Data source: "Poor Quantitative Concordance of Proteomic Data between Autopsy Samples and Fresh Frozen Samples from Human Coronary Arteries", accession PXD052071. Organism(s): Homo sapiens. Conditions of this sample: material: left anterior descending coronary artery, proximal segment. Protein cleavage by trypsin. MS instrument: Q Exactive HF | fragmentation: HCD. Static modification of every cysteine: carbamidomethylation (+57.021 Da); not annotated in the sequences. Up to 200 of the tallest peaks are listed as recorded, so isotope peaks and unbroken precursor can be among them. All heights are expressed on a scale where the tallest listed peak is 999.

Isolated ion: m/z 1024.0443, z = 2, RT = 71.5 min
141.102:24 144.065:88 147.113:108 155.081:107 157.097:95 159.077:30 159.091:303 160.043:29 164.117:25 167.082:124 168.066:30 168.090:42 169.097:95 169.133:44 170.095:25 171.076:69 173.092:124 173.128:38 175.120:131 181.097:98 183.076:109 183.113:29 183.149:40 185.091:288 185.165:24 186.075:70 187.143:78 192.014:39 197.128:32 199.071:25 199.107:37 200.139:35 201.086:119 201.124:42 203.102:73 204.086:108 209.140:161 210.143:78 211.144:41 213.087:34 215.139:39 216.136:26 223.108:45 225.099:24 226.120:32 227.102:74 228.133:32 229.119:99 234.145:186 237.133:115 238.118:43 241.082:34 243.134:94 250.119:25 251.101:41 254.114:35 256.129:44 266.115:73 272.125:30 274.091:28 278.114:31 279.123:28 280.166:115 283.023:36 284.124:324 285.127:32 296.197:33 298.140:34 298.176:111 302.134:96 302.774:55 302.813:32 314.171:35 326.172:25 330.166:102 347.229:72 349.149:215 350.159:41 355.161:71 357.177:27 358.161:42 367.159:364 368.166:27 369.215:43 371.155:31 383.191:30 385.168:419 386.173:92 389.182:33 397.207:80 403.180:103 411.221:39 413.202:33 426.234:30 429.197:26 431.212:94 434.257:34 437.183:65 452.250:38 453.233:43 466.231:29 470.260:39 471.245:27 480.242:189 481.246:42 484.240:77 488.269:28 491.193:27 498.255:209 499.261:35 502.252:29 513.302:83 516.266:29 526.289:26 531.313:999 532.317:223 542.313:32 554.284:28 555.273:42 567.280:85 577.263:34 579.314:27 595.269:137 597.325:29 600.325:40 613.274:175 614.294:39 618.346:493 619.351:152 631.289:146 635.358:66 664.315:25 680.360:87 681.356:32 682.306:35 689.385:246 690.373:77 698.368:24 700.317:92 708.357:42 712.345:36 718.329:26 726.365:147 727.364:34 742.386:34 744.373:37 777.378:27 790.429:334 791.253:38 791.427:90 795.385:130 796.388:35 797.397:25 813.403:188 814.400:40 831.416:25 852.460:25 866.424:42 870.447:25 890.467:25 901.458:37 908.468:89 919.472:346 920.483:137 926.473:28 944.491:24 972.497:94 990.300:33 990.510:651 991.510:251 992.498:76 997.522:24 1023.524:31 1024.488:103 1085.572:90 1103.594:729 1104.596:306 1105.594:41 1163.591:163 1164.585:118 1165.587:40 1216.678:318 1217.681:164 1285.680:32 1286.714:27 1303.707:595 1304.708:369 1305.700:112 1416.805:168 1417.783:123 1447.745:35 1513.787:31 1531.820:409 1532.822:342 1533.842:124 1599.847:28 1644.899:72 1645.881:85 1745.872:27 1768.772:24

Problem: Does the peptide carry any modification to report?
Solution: The answer is no.

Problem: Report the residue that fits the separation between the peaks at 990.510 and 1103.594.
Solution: gap=113.084; residue=leucine or isoleucine (L/I); residue mass=113.084

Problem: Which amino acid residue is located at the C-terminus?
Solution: It is lysine (K).

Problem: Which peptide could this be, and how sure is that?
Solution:
  EATTIDLSILAETASPSLSK (99%)

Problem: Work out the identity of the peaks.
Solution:
531.31	y5
1103.59	y11
990.51	y10
1303.71	y13
618.35	y6
385.17	b4-H2O
1531.82	y15
1304.71	y13 M+1
919.47	y9
1532.82	y15 M+1
790.43	y8
284.12	b3-H2O
1216.68	y12
1104.60	y11 M+1
185.09	int SP
991.51	y10 M+1
689.39	y7
532.32	y5 M+1
498.26	b5-H2O
813.40	b8-H2O
234.15	y2
1416.81	y14
1217.68	y12 M+1
619.35	y6 M+1
726.37	b7-H2O
631.29	b6
920.48	y9 M+1
173.09	a2
167.08	int SP-H2O
201.09	b2
280.17	int PSL-H2O
298.18	int PSL
183.08	b2-H2O
147.11	y1
403.18	b4
330.17	int TID
229.12	int ID
302.13	b3
157.10	int SP-CO
972.50	y10-H2O
431.21	int TTID
386.17	b4-H2O M+1
1085.57	y11-H2O
791.43	y8 M+1
513.30	y5-H2O
187.14	int TI-CO
203.10	int TT
347.23	y3
1644.90	y16
256.13	int ASP
238.12	int ASP-H2O
201.12	int LS
1105.59	y11 M+2
814.40	b8-H2O M+1
215.14	int TI
173.13	int LS-CO
901.46	y9-H2O
744.37	b7
499.26	b5-H2O M+1
254.11	int SPS-H2O
314.17	int LAE
727.36	b7-H2O M+1
434.26	y4
197.13	int TI-H2O
285.13	b3-H2O M+1
159.08	int AS
272.13	int SPS
183.11	int LS-H2O
516.27	b5
488.27	a5
926.47	b9-H2O
357.18	int TASP
216.14	y2-H2O
831.42	b8
944.49	b9

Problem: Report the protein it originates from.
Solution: Versican core protein (VCAN, P13611), residues 350 to 369.